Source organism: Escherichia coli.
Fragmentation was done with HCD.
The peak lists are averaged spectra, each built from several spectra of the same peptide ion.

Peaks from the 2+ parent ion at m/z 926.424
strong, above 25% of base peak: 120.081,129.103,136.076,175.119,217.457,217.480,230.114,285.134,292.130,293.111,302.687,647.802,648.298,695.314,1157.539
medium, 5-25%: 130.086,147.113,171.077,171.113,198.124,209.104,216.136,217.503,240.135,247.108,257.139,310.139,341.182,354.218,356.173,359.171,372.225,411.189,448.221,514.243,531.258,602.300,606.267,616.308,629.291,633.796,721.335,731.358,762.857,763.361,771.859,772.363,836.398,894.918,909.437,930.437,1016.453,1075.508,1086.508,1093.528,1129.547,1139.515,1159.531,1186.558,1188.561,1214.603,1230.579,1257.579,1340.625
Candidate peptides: {"KSTMM[Oxidation]AGLSYAHFTQY": "80%", "KSTM[Oxidation]MAGLSYAHFTQY": "20%"}
These differ only in where the modification sits.
Protein: MltA-interacting protein (mipA, P0A908) | Protein positions: 106-121 | Species: Escherichia coli
Annotation for the leading candidate: 310.139: y2, 411.189: y3, 695.314: y5, 1016.453: y8, 1129.547: y9, 1186.558: y10, 1257.579: y11, 629.291: y11 2+, 216.136: b2, 448.221: b4, 836.398: b8, 1086.508: b10, 1157.539: b11, 647.802: b12 2+, 721.335: b13 2+, 771.859: b14 2+, 292.130: y2-H2O, 293.111: y2-NH3, 1340.625: y12-CH4SO, 198.124: b2-H2O, 531.258: b5-CH4SO, 602.300: b6-CH4SO, 648.298: b6-H2O, 1093.528: b11-CH4SO, 1139.515: b11-H2O, 762.857: b14-H2O 2+, 763.361: b14-NH3 2+, 356.173: internal AHF, 514.243: internal HFTQ, 120.081: imm(F), 136.076: imm(Y), 772.363: b14 2+ isotope